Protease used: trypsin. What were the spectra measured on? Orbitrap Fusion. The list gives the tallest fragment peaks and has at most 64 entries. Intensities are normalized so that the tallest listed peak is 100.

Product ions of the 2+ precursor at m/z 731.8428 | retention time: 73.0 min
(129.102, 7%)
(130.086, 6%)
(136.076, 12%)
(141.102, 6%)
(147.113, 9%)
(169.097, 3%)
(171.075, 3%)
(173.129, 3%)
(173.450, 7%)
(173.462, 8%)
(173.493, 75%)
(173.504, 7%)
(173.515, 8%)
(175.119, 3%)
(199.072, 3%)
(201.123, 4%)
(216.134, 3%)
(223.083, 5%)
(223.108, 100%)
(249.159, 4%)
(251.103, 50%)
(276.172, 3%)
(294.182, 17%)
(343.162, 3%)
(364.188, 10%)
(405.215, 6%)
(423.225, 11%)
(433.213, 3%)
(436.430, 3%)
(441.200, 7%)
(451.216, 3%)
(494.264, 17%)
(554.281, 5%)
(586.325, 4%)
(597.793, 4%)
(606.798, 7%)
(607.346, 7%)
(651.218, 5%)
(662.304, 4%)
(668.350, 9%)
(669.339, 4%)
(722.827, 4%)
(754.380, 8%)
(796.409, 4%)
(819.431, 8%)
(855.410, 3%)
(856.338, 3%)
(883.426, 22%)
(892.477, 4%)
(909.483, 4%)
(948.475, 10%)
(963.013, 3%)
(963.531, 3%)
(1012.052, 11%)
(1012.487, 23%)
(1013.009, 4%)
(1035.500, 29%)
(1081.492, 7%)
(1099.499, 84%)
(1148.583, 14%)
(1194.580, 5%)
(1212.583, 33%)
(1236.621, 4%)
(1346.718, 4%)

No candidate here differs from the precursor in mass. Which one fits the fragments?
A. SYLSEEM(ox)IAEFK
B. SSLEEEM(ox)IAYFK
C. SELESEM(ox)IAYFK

Chosen: A (SYLSEEM(ox)IAEFK). Matching b and y ions: 14 for A, 2 for B and 2 for C.

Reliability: 0.99
Matched peaks: 129.10 [y1-H2O] | 130.09 [y1-NH3] | 136.08 [immonium Y] | 147.11 [y1] | 173.13 [internal-LS-CO] | 201.12 [internal-LS] | 223.11 [a2] | 251.10 [b2] | 276.17 [y2-H2O] | 294.18 [y2] | 364.19 [b3] | 405.22 [y3-H2O] | 423.23 [y3] | 433.21 [b4-H2O] | 451.22 [b4] | 494.26 [y4] | 597.79 [y10-H2O++] | 606.80 [y10++] | 607.35 [y5] | 754.38 [y6] | 819.43 [y7-CH4SO] | 856.34 [b7] | 883.43 [y7] | 948.48 [y8-CH4SO] | 1035.50 [y9-CH4SO] | 1081.49 [y9-H2O] | 1099.50 [y9] | 1148.58 [y10-CH4SO] | 1194.58 [y10-H2O] | 1212.58 [y10]